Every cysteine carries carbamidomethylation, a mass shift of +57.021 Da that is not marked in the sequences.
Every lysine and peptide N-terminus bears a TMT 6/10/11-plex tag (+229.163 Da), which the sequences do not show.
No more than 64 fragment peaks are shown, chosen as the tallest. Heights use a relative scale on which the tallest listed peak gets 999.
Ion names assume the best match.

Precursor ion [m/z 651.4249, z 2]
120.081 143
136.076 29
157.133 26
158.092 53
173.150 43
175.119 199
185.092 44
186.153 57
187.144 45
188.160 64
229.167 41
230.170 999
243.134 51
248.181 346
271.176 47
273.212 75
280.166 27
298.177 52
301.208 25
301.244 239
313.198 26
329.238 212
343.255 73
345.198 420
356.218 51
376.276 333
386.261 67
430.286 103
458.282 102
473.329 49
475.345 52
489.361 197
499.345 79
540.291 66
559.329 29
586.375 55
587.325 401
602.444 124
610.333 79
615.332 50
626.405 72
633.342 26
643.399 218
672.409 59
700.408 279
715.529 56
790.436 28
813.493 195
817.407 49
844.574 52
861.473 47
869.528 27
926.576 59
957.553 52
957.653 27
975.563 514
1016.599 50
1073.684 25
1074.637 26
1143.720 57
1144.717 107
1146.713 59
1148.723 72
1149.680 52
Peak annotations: 376.276 y1; 489.361 y2; 602.444 y3; 715.529 y4; 844.574 y5; 957.653 y6; 345.198 b1; 458.282 b2; 587.325 b3; 700.408 b4; 813.493 b5; 926.576 b6; 430.286 a2; 559.329 a3; 672.409 a4; 356.218 int(IEL); 230.170 intact tag
Rank 1: DIELLLK, fairly confident or DLELIIK, doubtful
Modified residues: only the fixed ones
Calculated monoisotopic mass: 1300.8372 Da
Matched intensity: 47%
Bonds covered: 6 of 6
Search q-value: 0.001
Neutral mass: 1300.835 Da
Order not shown by the fragments: none

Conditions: Source species: Homo sapiens. Sample details: material: lung tissue; clinical group: never-smoker lung adenocarcinoma without EGFR or ALK alteration; extract: tryptic peptides, high-pH reversed-phase fraction, global proteome; fraction: 5. The proteins underwent trypsin digestion. Run on Q Exactive, fragmented with HCD.